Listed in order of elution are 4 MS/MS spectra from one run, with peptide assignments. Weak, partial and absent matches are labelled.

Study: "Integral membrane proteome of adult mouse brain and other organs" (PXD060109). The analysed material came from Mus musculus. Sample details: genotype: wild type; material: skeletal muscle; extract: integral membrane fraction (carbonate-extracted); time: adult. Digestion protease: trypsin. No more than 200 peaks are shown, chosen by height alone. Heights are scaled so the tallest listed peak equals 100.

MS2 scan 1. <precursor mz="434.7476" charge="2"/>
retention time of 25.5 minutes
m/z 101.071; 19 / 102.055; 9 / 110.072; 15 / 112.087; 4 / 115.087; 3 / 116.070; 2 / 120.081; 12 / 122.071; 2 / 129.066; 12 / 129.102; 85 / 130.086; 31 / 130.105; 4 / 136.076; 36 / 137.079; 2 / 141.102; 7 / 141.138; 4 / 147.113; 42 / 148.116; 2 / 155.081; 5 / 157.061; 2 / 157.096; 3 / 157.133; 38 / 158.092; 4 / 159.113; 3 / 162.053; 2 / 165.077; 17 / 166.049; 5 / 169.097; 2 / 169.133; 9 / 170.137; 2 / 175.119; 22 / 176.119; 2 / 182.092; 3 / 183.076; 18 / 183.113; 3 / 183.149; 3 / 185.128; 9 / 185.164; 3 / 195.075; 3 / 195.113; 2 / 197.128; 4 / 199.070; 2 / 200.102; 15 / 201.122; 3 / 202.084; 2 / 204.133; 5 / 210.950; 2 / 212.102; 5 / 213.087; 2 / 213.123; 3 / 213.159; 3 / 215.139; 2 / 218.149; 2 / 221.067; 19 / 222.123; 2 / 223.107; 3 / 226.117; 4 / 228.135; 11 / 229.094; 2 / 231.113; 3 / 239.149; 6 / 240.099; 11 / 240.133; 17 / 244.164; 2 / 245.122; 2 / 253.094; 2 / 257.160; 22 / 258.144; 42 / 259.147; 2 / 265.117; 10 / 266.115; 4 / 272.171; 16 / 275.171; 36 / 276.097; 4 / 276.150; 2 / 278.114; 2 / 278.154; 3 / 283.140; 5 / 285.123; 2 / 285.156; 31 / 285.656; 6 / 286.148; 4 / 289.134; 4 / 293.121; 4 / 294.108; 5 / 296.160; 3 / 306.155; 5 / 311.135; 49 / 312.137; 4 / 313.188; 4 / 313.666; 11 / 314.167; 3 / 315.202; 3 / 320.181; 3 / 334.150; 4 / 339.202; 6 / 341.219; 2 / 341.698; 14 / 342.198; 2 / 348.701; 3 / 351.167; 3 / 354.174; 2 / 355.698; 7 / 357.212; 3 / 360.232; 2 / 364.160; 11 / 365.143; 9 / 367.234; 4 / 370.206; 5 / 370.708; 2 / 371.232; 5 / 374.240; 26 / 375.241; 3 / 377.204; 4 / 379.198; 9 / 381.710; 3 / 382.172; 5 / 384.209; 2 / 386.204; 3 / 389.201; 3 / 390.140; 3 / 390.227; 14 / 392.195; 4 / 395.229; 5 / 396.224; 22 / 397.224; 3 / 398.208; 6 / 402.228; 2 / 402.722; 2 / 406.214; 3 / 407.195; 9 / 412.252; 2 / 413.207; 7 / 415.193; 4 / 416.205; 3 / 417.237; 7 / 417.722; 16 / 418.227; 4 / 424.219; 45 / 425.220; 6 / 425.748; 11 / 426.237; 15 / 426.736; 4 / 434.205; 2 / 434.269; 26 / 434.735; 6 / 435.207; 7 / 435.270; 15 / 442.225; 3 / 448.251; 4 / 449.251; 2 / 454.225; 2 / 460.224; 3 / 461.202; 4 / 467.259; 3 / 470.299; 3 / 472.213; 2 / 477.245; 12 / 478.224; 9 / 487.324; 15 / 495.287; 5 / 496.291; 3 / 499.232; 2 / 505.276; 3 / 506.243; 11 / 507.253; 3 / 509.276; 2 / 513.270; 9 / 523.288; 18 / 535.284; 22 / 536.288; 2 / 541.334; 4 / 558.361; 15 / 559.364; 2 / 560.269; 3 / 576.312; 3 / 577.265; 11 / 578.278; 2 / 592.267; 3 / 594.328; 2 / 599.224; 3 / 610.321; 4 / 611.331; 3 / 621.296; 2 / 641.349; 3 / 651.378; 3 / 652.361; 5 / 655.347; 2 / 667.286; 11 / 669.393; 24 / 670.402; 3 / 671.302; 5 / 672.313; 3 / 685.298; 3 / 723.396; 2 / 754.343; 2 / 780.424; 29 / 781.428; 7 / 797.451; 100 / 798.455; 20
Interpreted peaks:
mz,ion
147.113,y(1) +K
275.171,y(2) +Q
374.240,y(3) +V
487.324,y(4) +L
244.164,y(4) 2+
558.361,y(5) +A
669.393,y(6) +Q(-nh3)
797.451,y(7) +Q
200.102,b(2) +AQ
311.135,b(3) +Q(-nh3)
382.172,b(4) +A
594.328,b(6) +LV
129.102,y(1)-H2O
130.086,y(1)-NH3
257.160,y(2)-H2O
258.144,y(2)-NH3
357.212,y(3)-NH3
470.299,y(4)-NH3
541.334,y(5)-NH3
652.361,y(6)-NH3
780.424,y(7)-NH3
182.092,b(2)-H2O
183.076,b(2)-NH3
293.121,b(3)-H2O
294.108,b(3)-NH3
364.160,b(4)-H2O
365.143,b(4)-NH3
477.245,b(5)-H2O
478.224,b(5)-NH3
576.312,b(6)-H2O
283.140,a(3)
426.237,precursor-NH3 2+
296.160,internal-Q(-nh3)AL
341.219,internal-LVQ
395.229,internal-Q(-nh3)ALV
412.252,internal-ALVQ
424.219,internal-QQ(-nh3)AL
101.071,imm Q
130.105,y(1)-H2O iso1
148.116,y(1) iso1
259.147,y(2)-NH3 iso1
312.137,b(3) iso1
375.241,y(3) iso1
425.220,internal-QQ(-nh3)AL iso1
426.736,precursor-NH3 2+ iso1
559.364,y(5) iso1
670.402,y(6) iso1
781.428,y(7)-NH3 iso1
798.455,y(7) iso1
Likeliest peptide: AQQ(-nh3)ALVQK (prob. 0.70)

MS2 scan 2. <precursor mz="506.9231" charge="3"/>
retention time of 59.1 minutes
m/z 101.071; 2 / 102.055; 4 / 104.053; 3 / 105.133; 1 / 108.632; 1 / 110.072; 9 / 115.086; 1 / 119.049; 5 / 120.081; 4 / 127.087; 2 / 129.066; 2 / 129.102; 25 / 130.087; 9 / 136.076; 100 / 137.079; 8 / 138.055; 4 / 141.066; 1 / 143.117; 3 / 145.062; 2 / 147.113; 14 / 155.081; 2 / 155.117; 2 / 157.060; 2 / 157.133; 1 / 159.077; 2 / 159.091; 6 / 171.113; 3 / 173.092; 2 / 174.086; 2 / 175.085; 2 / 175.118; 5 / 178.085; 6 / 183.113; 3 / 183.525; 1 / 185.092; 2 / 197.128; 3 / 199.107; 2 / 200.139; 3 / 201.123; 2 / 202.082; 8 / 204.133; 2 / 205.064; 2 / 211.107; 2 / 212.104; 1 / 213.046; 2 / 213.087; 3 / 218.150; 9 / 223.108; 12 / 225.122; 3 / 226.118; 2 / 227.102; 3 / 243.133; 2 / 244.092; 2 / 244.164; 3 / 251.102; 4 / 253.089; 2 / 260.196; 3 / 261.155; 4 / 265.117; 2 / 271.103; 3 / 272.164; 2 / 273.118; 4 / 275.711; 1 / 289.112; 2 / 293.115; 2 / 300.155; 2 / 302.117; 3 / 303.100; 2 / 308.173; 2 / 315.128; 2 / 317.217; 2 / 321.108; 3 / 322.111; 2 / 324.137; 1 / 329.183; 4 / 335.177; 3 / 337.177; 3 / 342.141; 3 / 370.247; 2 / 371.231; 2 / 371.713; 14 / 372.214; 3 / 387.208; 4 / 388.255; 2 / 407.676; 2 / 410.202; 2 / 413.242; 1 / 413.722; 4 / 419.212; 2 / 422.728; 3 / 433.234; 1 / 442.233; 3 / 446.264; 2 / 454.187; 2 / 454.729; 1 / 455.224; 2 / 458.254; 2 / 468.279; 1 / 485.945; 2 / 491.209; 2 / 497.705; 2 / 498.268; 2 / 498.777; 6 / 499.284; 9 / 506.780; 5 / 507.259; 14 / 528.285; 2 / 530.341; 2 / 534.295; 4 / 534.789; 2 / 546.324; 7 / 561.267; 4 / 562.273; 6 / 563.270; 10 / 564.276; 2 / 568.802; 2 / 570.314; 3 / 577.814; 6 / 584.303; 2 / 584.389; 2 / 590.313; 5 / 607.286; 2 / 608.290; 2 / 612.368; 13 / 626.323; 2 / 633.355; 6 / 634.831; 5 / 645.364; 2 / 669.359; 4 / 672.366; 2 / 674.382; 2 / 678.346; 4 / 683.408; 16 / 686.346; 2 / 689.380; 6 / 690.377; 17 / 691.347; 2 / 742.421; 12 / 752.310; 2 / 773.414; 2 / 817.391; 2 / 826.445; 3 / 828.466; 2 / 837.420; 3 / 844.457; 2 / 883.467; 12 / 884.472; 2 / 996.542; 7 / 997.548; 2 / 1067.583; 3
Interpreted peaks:
mz,ion
147.113,y(1) +K
260.196,y(2) +I
590.313,y(5) +NS(fo)T
689.380,y(6) +V
826.445,y(7) +H
413.722,y(7) 2+
883.467,y(8) +G
442.233,y(8) 2+
996.542,y(9) +L
498.777,y(9) 2+
1067.583,y(10) +A
534.295,y(10) 2+
577.814,y(11) 2+ +S
634.831,y(12) 2+ +N
678.346,y(13) 2+ +S
251.102,b(2) +YS
129.102,y(1)-H2O
130.087,y(1)-NH3
458.254,y(4)-H2O
433.234,y(8)-H2O 2+
568.802,y(11)-H2O 2+
626.323,y(12)-NH3 2+
223.108,a(2)
271.103,internal-SNS-H2O
273.118,internal-NSA
289.112,internal-SNS
308.173,internal-LGH
329.183,internal-SALG
110.072,imm H
136.076,imm Y
137.079,imm Y iso1
884.472,y(8) iso1
997.548,y(9) iso1
Likeliest peptide: YSNSALGHVNS(fo)TIK (prob. 0.55); else YSNSALGHVNST(fo)IK (prob. 0.30)

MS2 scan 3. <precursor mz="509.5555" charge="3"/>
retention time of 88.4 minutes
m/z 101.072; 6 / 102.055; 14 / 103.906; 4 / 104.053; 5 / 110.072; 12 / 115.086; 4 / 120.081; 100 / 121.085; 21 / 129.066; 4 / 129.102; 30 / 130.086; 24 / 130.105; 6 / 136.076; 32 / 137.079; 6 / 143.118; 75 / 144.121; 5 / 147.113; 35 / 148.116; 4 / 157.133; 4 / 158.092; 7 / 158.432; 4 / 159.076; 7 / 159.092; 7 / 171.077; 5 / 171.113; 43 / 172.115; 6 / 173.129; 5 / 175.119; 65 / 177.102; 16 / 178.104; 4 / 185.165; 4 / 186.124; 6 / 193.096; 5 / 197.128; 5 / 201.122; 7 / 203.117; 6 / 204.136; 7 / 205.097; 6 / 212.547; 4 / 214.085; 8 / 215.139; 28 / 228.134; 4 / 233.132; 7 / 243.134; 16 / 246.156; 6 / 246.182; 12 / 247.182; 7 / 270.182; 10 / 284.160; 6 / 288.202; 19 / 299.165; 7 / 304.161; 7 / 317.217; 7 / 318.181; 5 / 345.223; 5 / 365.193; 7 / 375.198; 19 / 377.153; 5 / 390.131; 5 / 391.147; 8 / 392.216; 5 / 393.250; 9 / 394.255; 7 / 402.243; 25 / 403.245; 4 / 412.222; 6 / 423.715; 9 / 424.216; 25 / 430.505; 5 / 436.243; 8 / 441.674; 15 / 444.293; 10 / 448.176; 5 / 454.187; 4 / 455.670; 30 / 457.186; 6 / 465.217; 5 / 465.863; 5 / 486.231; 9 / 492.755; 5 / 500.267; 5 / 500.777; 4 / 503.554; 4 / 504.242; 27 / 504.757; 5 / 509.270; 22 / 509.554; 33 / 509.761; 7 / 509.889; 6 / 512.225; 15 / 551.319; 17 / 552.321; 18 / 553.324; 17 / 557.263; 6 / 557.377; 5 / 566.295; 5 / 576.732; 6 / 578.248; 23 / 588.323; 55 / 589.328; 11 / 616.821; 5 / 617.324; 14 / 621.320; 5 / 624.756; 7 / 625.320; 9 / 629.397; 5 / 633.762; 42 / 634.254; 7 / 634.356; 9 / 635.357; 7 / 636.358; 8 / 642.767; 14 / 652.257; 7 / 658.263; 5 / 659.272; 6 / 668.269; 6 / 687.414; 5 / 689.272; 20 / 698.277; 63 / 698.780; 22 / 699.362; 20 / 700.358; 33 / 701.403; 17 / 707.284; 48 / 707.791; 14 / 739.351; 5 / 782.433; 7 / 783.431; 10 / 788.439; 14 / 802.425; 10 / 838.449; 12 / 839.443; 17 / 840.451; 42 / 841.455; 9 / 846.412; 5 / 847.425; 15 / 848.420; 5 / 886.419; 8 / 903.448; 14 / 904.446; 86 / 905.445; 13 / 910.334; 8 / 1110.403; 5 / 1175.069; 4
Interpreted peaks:
mz,ion
175.119,y(1) +R
304.161,y(2) +E
375.198,y(3) +A
504.242,y(4) +E
617.324,y(5) +I
457.186,y(7) 2+ +E(ca)E
578.248,y(9) 2+ +LE
642.767,y(10) 2+ +E
707.284,y(11) 2+ +E
243.134,b(2) +IE
910.334,b(7)
158.092,y(1)-NH3
486.231,y(4)-H2O
448.176,y(7)-H2O 2+
633.762,y(10)-H2O 2+
634.254,y(10)-NH3 2+
698.277,y(11)-H2O 2+
215.139,a(2)
503.554,precursor-H2O 3+
509.554,precursor 3+
102.055,imm E
509.889,precursor 3+ iso1
698.780,y(11)-H2O 2+ iso1
707.791,y(11) 2+ iso1
Likeliest peptide: IEELEEEIEAER + a calcium ion in place of two protons (+37.947 Da) (site open) (prob. 0.45); else IEELEEELEAER + a calcium ion in place of two protons (+37.947 Da) (site open) (prob. 0.45)

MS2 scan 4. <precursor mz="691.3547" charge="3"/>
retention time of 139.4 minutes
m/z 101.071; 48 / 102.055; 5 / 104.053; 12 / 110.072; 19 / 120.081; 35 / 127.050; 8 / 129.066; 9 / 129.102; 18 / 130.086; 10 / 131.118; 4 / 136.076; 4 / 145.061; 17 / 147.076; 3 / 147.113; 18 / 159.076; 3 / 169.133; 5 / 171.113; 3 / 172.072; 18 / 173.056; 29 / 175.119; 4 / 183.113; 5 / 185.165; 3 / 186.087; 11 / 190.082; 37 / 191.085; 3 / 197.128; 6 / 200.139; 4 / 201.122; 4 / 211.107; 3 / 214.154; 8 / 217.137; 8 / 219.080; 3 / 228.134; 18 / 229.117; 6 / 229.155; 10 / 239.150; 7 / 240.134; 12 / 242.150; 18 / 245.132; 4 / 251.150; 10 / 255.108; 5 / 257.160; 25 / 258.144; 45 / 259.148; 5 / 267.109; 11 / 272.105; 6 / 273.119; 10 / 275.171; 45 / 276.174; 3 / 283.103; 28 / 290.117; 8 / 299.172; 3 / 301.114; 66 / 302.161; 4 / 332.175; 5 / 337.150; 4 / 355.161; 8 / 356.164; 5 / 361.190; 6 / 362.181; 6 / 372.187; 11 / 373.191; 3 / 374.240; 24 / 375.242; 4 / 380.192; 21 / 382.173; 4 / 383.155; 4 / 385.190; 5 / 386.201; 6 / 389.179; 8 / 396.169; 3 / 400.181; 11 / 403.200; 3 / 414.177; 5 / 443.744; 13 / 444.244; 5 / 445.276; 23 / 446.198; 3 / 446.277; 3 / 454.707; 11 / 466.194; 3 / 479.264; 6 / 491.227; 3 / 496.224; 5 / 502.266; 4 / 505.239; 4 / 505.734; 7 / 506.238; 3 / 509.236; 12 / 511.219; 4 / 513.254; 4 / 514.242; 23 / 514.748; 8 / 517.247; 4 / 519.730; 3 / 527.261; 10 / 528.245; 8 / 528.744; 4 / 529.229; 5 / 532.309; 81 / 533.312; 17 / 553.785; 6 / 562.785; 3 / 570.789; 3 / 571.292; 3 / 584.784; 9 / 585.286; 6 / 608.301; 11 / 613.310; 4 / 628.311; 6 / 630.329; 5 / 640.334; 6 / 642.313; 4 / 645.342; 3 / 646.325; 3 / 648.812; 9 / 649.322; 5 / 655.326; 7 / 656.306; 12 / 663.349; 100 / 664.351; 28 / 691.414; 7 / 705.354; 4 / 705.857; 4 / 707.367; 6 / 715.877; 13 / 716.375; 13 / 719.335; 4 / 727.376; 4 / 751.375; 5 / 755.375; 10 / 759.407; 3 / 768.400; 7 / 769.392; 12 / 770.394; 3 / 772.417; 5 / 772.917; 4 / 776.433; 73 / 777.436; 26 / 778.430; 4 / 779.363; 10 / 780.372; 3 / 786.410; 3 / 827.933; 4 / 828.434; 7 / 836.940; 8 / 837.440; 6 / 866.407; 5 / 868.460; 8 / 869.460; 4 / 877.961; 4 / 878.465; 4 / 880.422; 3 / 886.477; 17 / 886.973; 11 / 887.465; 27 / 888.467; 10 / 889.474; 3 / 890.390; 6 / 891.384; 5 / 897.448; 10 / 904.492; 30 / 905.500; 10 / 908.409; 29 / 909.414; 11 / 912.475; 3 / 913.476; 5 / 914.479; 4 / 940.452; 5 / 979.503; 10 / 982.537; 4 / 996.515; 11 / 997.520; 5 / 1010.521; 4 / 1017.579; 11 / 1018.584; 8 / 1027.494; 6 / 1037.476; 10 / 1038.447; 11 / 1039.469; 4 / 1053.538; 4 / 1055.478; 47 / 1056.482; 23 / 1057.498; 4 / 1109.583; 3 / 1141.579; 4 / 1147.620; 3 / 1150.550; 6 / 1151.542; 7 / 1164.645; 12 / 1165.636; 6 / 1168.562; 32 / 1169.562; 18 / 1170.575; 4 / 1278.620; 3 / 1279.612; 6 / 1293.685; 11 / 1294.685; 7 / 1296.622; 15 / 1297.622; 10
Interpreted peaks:
mz,ion
147.113,y(1) +K
275.171,y(2) +Q
374.240,y(3) +V
445.276,y(4) +A
532.309,y(5) +S
663.349,y(6) +M
332.175,y(6) 2+
776.433,y(7) +L
904.492,y(8) +Q
1017.579,y(9) +L
1164.645,y(10) +F
1293.685,y(11) +E
715.877,y(12) 2+ +H
772.417,y(13) 2+ +L
836.940,y(14) 2+ +E
886.477,y(15) 2+ +V
173.056,b(2) +N(deam)G
301.114,b(3) +Q
400.181,b(4) +V
529.229,b(5) +E
642.313,b(6) +L
779.363,b(7) +H
908.409,b(8) +E
454.707,b(8) 2+
1055.478,b(9) +F
528.245,b(9) 2+
1168.562,b(10) +L
584.784,b(10) 2+
1296.622,b(11) +Q
648.812,b(11) 2+
705.354,b(12) 2+ +L
129.102,y(1)-H2O
130.086,y(1)-NH3
257.160,y(2)-H2O
258.144,y(2)-NH3
645.342,y(6)-H2O
646.325,y(6)-NH3
759.407,y(7)-NH3
887.465,y(8)-NH3
443.744,y(8)-H2O 2+
1147.620,y(10)-NH3
707.367,y(12)-NH3 2+
827.933,y(14)-H2O 2+
828.434,y(14)-NH3 2+
877.961,y(15)-NH3 2+
283.103,b(3)-H2O
382.173,b(4)-H2O
383.155,b(4)-NH3
511.219,b(5)-H2O
446.198,b(8)-NH3 2+
1037.476,b(9)-H2O
1038.447,b(9)-NH3
519.730,b(9)-NH3 2+
1150.550,b(10)-H2O
1151.542,b(10)-NH3
1278.620,b(11)-H2O
145.061,a(2)
273.119,a(3)
372.187,a(4)
751.375,a(7)
159.076,internal-SA
171.113,internal-AV
186.087,internal-GQ
191.085,internal-MS-CO
200.139,internal-QV-CO
201.122,internal-VE-CO
211.107,internal-VE-H2O
214.154,internal-LQ-CO
217.137,internal-LM-CO
219.080,internal-MS
228.134,internal-QV
229.117,internal-VE
242.150,internal-LQ
245.132,internal-LM
251.150,internal-LH
267.109,internal-HE
272.105,internal-MSA-H2O
290.117,internal-MSA
299.172,internal-AVQ
362.181,internal-ELH-H2O
373.191,internal-QLM
380.192,internal-ELH
386.201,internal-SAVQ
396.169,internal-HEF-H2O
403.200,internal-LMSA
414.177,internal-HEF
479.264,internal-VELH
509.236,internal-ELHE
527.261,internal-LHEF
101.071,imm Q
102.055,imm E
104.053,imm M
110.072,imm H
120.081,imm F
259.148,y(2)-NH3 iso1
276.174,y(2) iso1
375.242,y(3) iso1
444.244,y(8)-H2O 2+ iso1
446.277,y(4) iso1
528.744,b(9) 2+ iso1
533.312,y(5) iso1
585.286,b(10) 2+ iso1
664.351,y(6) iso1
705.857,b(12) 2+ iso1
716.375,y(12) 2+ iso1
772.917,y(13) 2+ iso1
777.436,y(7) iso1
780.372,b(7) iso1
837.440,y(14) 2+ iso1
878.465,y(15)-NH3 2+ iso1
886.973,y(15) 2+ iso1
888.467,y(8)-NH3 iso1
889.474,y(8)-NH3 iso2
905.500,y(8) iso1
909.414,b(8) iso1
1018.584,y(9) iso1
1056.482,b(9) iso1
1169.562,b(10) iso1
1170.575,b(10) iso2
1294.685,y(11) iso1
1297.622,b(11) iso1
Likeliest peptide: N(deam)GQVELHEFLQLMSAVQK (prob. 0.85); else NGQ(deam)VELHEFLQLMSAVQK (prob. 0.10)